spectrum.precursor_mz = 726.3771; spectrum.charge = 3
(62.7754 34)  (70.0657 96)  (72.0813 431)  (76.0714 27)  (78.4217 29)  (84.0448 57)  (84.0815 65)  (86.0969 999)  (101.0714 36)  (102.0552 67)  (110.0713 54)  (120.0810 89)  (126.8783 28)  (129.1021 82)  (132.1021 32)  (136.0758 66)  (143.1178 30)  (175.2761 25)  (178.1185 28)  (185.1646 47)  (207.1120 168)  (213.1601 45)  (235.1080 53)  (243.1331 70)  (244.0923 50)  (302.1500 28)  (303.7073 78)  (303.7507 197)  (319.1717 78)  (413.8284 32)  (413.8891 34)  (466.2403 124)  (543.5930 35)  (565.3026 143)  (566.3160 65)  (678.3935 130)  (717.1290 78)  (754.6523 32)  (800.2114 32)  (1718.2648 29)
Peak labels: y3+ (319.1717); y4+ (466.2403); y5+ (565.3026); y6+ (678.3935); b2+ (244.0923); LV-CO internal (185.1646); FS-CO internal (207.1120); LV internal (213.1601); FS internal (235.1080); EL internal (243.1331); imm. V (72.0813); imm. E-H2O (84.0448); imm. K-NH3 (84.0815); imm. L/I (86.0969); imm. Q (101.0714); imm. E (102.0552); imm. F (120.0810)
Peptide candidates: {"DQDSIDKADELGLVLVFSGR": 0.90}
Mods: none
Elemental formula: C94H153N25O34
Theoretical neutral mass: 2176.1012 Da
Error: +3.8 ppm
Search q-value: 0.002
Protein: Bifunctional purine biosynthesis protein PurH (purH, A0A3F3H2U7)
Organism: Fructobacillus tropaeoli
Precursor neutral mass: 2176.109 Da
Stretches of unproven order: D1-Q2, D3-V14, S18-R20

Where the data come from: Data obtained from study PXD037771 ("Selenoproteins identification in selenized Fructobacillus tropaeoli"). Sample origin: Fructobacillus tropaeoli. Cell-free extract separated by SEC (Superdex 200) with ICP-MS detection of Se; main peak collected, reduced (DTT), alkylated (iodoacetamide), trypsin digested on filter; nanoLC C18 90 min gradient, Q Exactive HF MS/MS. Sample conditions: strain: CRL 2034; material: cell-free extract; medium: MRSf; time: 24 h growth; extract: size-exclusion chromatography selenium peak fraction, trypsin digest. Digestion protease: trypsin. Which instrument and fragmentation? Q Exactive HF and HCD.